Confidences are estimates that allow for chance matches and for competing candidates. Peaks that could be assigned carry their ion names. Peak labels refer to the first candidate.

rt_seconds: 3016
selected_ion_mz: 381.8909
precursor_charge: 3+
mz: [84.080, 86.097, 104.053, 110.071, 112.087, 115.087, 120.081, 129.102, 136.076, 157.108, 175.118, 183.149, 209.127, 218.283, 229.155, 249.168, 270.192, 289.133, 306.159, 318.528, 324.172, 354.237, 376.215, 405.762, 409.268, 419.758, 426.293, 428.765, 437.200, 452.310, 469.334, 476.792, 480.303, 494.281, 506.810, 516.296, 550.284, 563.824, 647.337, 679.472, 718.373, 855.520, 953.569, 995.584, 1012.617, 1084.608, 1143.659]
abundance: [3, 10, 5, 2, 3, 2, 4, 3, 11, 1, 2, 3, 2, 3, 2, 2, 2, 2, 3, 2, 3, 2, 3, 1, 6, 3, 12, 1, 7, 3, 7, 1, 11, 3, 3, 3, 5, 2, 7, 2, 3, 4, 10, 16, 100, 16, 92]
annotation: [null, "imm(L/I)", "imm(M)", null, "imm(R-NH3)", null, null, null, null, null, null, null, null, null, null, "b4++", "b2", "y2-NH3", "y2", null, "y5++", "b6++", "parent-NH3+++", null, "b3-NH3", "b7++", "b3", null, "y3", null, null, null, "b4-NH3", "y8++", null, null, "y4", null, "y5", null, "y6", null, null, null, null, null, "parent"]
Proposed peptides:
#1 RIRAPIMRM - high
Modified residues: none
Elemental formula: C48H90N18O10S2
Calculated monoisotopic mass: 1142.6529 Da
Intensity explained: 47%
Backbone bonds with an ion: 7 of 8
Species: Homo sapiens

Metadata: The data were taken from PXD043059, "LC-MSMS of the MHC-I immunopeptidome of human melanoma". The sample material stems from Homo sapiens. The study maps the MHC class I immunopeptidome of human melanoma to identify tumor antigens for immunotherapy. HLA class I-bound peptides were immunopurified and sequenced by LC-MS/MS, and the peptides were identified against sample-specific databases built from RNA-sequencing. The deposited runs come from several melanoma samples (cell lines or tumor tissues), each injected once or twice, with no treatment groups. Experimental condition: extract: MHC class I immunoprecipitated peptides. Proteolytic digestion was not part of the sample preparation. Acquisition was done on orbitrap.